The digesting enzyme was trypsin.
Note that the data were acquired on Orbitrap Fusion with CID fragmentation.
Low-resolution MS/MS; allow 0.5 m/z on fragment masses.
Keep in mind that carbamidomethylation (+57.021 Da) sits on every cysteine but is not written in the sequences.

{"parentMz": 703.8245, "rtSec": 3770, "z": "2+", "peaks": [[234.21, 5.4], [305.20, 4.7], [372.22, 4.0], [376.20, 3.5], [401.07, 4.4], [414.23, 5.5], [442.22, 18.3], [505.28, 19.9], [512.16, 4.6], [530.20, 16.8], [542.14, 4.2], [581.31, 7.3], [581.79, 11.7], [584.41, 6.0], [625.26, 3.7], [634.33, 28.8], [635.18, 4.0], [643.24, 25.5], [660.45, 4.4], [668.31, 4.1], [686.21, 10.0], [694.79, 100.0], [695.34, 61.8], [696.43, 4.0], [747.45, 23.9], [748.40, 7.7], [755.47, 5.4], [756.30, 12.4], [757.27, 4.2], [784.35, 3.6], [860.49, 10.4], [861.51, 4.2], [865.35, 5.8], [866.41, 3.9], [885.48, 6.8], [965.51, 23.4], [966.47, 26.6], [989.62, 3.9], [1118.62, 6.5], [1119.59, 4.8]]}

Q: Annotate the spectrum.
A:
- prec-H2O^2+, 694.79
- y6, 634.33
- b5-NH3, 643.24
- y7, 747.45
- y5, 505.28
- b4-NH3, 530.20
- b6-NH3, 756.30
- y8, 860.49
- y7 M+1, 748.40
- b7-NH3, 885.48
- y10, 1118.62
- b6-H2O, 755.47
- y2, 234.21
- y10 M+1, 1119.59
- y3, 305.20
- b3-NH3, 401.07
- b6-NH3 M+1, 757.27
- y8 M+1, 861.51
- y6 M+1, 635.18
- y9, 989.62
- y4, 376.20

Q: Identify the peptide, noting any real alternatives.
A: QCEELLEEAASK
Probability: 0.99